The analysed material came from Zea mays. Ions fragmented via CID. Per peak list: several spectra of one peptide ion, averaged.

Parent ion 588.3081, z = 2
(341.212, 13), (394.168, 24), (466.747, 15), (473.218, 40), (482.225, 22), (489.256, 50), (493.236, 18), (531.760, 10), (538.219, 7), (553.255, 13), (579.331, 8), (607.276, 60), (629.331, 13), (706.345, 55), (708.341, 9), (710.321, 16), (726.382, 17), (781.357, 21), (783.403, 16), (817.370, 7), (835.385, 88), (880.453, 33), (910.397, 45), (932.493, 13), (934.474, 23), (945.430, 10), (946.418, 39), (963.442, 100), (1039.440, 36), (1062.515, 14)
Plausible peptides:
#1 LVQEVNVC[Carbamidomethyl]SK - 99%
Chemical formula: C49H86N14O17S
Theoretical neutral mass: 1174.6016 Da
Matched intensity: 60%
Peak identities: 963.442 -> y8; 835.385 -> y7; 607.276 -> y5; 706.345 -> y6; 473.218 -> y8-H2O²⁺; 946.418 -> y8-NH3; 394.168 -> y3; 482.225 -> y8²⁺; 493.236 -> y4; 1062.515 -> y9; 341.212 -> b3; 945.430 -> y8-H2O; 531.760 -> y9²⁺; 817.370 -> y7-H2O